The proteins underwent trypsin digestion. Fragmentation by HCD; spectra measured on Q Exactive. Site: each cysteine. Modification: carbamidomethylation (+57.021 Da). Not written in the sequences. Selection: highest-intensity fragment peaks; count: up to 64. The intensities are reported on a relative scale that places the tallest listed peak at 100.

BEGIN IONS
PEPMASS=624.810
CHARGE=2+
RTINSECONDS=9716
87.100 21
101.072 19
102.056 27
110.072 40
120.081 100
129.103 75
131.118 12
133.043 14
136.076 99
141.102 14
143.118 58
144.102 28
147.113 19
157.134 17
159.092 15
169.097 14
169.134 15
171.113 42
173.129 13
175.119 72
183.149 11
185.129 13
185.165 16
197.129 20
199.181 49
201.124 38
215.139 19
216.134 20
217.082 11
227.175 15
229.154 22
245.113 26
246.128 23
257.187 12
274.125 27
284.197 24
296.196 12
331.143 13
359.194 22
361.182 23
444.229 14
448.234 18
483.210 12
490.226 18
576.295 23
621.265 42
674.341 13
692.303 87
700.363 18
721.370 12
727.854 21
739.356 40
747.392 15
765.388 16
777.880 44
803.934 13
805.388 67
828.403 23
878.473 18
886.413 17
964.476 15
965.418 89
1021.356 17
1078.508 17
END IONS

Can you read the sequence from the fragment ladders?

The neutral mass is 1247.605 Da for the 2+ precursor at m/z 624.810.

y series (read from the C-terminus; start 19.018, water plus a proton):
y1 175.119: +156.101 = R
y(n) 361.182: +186.063 = possibly W, or A + D, or E + G
y(n) 490.226: +129.044 = E
y(n) 621.265: +131.039 = M
y(n) 692.303: +71.038 = A
y(n) 805.388: +113.085 = L/I
y(n) 965.418: +160.030 = C(+57.02)
y(n) 1078.508: +113.090 = L/I
End of the y ladder to MH+: 170.10 = possibly A + V, or G + L/I

Starting from a proton (1.007), the b series reads from the N-terminus:
b2 171.113: +170.106 = possibly A + V, or G + L/I
b3 284.197: +113.084 = L/I
b4 444.229: +160.032 = C(+57.02)

These steps get as far as [gap 170.106]LCLAME[gap 186.063]R, leaving the gaps open. L stands for leucine or isoleucine, which have the same mass.

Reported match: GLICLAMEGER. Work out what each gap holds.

The gap of 170.106 is GL, calculated 170.106.
The gap of 186.063 is GE, calculated 186.064.
The peptide's calculated mass is 1247.600 Da.

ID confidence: 0.99
Fragment ions: 102.056 imm E, 133.043 imm C(cam), 143.118 a(2)+, 171.113 b(2)+, 175.119 y(1)+, 284.197 b(3)+, 361.182 y(3)+, 444.229 b(4)+, 483.210 y(8)++, 490.226 y(4)+, 621.265 y(5)+, 692.303 y(6)+, 805.388 y(7)+, 965.418 y(8)+, 1078.508 y(9)+